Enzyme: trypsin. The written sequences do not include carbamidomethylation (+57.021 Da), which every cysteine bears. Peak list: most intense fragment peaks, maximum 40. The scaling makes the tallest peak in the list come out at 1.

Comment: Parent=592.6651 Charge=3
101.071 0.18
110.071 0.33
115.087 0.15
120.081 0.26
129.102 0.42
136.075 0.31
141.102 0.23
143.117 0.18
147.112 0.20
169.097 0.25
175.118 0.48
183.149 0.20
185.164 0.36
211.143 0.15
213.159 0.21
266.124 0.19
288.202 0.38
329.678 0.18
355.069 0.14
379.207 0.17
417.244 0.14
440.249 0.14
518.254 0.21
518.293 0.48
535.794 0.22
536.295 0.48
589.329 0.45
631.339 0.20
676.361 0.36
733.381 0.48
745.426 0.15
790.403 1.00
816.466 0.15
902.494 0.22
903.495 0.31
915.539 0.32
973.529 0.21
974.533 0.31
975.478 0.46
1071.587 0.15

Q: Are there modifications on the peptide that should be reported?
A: None.

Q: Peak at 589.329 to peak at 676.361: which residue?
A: Difference 87.032, in line with serine (S) (residue mass 87.032).

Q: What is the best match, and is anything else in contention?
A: VLLHQPLGGAGGSATEIR
How sure: firm, 99%

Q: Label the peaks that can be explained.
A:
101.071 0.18 [imm. Q]
110.071 0.33 [imm. H]
115.087 0.15 [unassigned]
120.081 0.26 [unassigned]
129.102 0.42 [unassigned]
136.075 0.31 [unassigned]
141.102 0.23 [unassigned]
143.117 0.18 [unassigned]
147.112 0.20 [unassigned]
169.097 0.25 [unassigned]
175.118 0.48 [y1]
183.149 0.20 [internal-PL-28]
185.164 0.36 [a2]
211.143 0.15 [internal-PL]
213.159 0.21 [b2]
266.124 0.19 [internal-HQ]
288.202 0.38 [y2]
329.678 0.18 [y6-18^2]
355.069 0.14 [unassigned]
379.207 0.17 [internal-LHQ]
417.244 0.14 [y3]
440.249 0.14 [unassigned]
518.254 0.21 [unassigned]
518.293 0.48 [y4]
535.794 0.22 [unassigned]
536.295 0.48 [unassigned]
589.329 0.45 [y5]
631.339 0.20 [unassigned]
676.361 0.36 [y6]
733.381 0.48 [y7]
745.426 0.15 [unassigned]
790.403 1.00 [y8]
816.466 0.15 [unassigned]
902.494 0.22 [unassigned]
903.495 0.31 [unassigned]
915.539 0.32 [b9]
973.529 0.21 [unassigned]
974.533 0.31 [unassigned]
975.478 0.46 [y11]
1071.587 0.15 [unassigned]

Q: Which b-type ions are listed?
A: b2 and b9.

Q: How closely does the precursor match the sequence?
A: The m/z should be 592.6636 in theory, so the error is +2.5 ppm.

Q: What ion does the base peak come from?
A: That peak, m/z 790.403, is y8: the last 8 residues (GGSATEIR), charge 1+.

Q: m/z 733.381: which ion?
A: You are looking at y7 at m/z 733.381, which corresponds to the last 7 residues (GSATEIR), charge 1+.